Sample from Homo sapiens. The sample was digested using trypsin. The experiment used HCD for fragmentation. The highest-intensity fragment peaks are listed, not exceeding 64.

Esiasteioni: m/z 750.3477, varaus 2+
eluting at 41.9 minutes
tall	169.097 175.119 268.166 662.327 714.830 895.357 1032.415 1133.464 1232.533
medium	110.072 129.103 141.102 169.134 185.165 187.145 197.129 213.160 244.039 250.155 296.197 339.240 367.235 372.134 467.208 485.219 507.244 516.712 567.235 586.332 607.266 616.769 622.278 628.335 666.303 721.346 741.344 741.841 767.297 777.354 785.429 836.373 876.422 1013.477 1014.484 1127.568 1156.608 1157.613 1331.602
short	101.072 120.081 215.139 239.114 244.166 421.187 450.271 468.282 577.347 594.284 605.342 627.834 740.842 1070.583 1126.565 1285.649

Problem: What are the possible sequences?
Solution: APVVTHQC[Carbamidomethyl]WMDR
Confidence: confident, 99%

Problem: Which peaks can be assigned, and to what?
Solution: 1133.464 y8, 1032.415 y7, 268.166 b3, 169.097 b2, 175.119 y1, 895.357 y6, 1232.533 y9, 714.830 y11 2+, 141.102 a2, 616.769 y9 2+, 516.712 y7 2+, 767.297 y5, 1331.602 y10, 197.129 internal PV, 367.235 b4, 567.235 y8 2+, 741.841 p-NH3 2+, 741.344 p-H2O 2+, 110.072 imm. H, 339.240 a4, 169.134 internal PV-CO, 250.155 b3-H2O, 296.197 internal PVV, 607.266 y4, 666.303 y10 2+, 468.282 b5, 239.114 internal TH, 101.072 imm. Q, 421.187 y3, 605.342 b6, 577.347 a6, 450.271 b5-H2O

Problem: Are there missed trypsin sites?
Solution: Zero missed sites.